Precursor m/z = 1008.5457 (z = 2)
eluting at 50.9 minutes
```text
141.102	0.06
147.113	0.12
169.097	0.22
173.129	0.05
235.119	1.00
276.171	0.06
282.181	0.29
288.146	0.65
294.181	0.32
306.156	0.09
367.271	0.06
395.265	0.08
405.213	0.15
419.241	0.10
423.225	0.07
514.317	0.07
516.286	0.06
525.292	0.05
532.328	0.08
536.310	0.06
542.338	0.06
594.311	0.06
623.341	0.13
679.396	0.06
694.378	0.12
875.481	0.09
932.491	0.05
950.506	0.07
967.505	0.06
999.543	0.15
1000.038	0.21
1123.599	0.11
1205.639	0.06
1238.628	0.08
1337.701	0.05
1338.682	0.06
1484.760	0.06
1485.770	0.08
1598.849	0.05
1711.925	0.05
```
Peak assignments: 147.11 [y1 +K], 294.18 [y2 +F], 423.23 [y3 +E], 536.31 [y4 +L], 623.34 [y5 +S], 694.38 [y6 +A], 967.51 [y9 +SSV], 1123.60 [y11 +GV], 1238.63 [y12 +D], 1337.70 [y13 +V], 1484.76 [y14 +F], 235.12 [b2 +HP], 306.16 [b3 +A], 419.24 [b4 +L], 532.33 [b5 +L], 679.40 [b6 +F], 950.51 [b9 +VDG], 525.29 [b10^2 +V], 276.17 [y2-H2O], 405.21 [y3-H2O], 288.15 [b3-H2O], 514.32 [b5-H2O], 875.48 [b8-H2O], 932.49 [b9-H2O], 516.29 [b10-H2O^2], 1205.64 [b12-H2O], 999.54 [prec-H2O^2], 1000.04 [prec-NH3^2], 141.10 [internal PA-CO], 169.10 [internal PA], 282.18 [internal PAL], 395.27 [internal PALL], 542.34 [internal PALLF], 1485.77 [y14 13C]
Possible sequences: {"HPALLFVDGVSSVASLEFK": "99%"}
Formula: C94H146N22O27; Matched intensity: 94%; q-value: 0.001; Precursor neutral mass: 2015.077 Da; Order taken from the database: H1-P2, S11-V13

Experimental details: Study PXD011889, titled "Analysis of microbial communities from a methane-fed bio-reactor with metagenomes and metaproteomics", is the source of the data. Microbial communities from a methane-fed bioreactor using selenate as the electron acceptor were studied to link community members to methane oxidation and selenate reduction. Metagenomes from biological replicates served as the protein database for metaproteomic detection of expressed proteins. The protease here was trypsin. The instrument in this experiment was Q Exactive Plus; ions were fragmented by HCD.